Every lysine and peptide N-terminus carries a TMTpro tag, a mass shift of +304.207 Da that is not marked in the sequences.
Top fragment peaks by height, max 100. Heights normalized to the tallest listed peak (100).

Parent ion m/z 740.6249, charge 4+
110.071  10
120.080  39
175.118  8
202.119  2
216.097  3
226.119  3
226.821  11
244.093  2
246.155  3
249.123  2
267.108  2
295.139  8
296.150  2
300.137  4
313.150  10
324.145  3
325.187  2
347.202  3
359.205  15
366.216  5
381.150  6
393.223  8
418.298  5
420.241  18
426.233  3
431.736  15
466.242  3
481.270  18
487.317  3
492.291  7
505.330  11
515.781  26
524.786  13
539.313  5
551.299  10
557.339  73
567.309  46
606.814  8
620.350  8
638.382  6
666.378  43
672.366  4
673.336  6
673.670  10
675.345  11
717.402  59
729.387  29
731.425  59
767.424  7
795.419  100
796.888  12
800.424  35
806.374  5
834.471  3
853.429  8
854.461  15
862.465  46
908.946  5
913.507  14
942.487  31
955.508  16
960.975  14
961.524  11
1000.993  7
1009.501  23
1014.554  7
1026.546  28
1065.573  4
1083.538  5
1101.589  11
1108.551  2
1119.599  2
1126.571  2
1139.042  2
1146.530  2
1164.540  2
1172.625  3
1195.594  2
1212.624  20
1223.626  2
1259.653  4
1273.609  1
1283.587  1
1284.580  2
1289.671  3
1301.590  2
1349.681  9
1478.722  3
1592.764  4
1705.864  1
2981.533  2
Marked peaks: y1 +R (175.118); y2 +A (246.155); y3 +F (393.223); y4 +V (492.291); y5 +Q (620.350); y6 +P (717.402); y6(2+) (359.205); y7 +H (854.461); y8 +T (955.508); y9 +A (1026.546); y10 +W (1212.624); y10(2+) (606.814); y11 +H (1349.681); y11(2+) (675.345); y12 +E (1478.722); y13 +N (1592.764); y13(2+) (796.888); y14 +I (1705.864); y14(2+) (853.429); y16(2+) +SQ (960.975); y17(2+) +P (1009.501); y17(3+) (673.336); b1 +D (420.241); b2 +F (567.309); b3 +V (666.378); b4 +E (795.419); b5 +F (942.487); b7 +PS (1126.571); y10-NH3 (1195.594); y15-NH3(2+) (908.946); y17-NH3(2+) (1000.993); y19-NH3(2+) (1139.042); b7-H2O (1108.551); a2 (539.313); a3 (638.382); a4 (767.424); int(SQ) (216.097); int(PQ) (226.119); int(NE) (244.093); int(EH) (267.108); int(PSQ-H2O) (295.139); int(HW-CO) (296.150); int(PSQ) (313.150); int(HW) (324.145); int(PQV) (325.187); int(NEH) (381.150); int(PSQI) (426.233); immonium H (110.071); immonium F (120.080); y17(3+)+i (673.670)
Proposed sequence: DFVEFPSQINEHWATHPQVFAR (secure)
Modified residues: only the fixed ones; Formula: C131[13C]7H196N34[15N]2O37; Precursor mass error: -1.1 ppm; Intensity explained: 59%; Backbone bonds with an ion: 21 of 21; Order taken from the database: none
Likely interfering peptide: LSPEMVSASTLAGDPITAR (3+), giving y3 (347.202); b2 (505.330); y5 (557.339); y6 (672.366); y7 (729.387); b4 (731.425); y8 (800.424); b5 (862.465); y9 (913.507); y10 (1014.554); y11 (1101.589); b8 (1119.599); y12 (1172.625); y13 (1259.653)

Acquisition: Digest: trypsin. Measured on Orbitrap Fusion Lumos.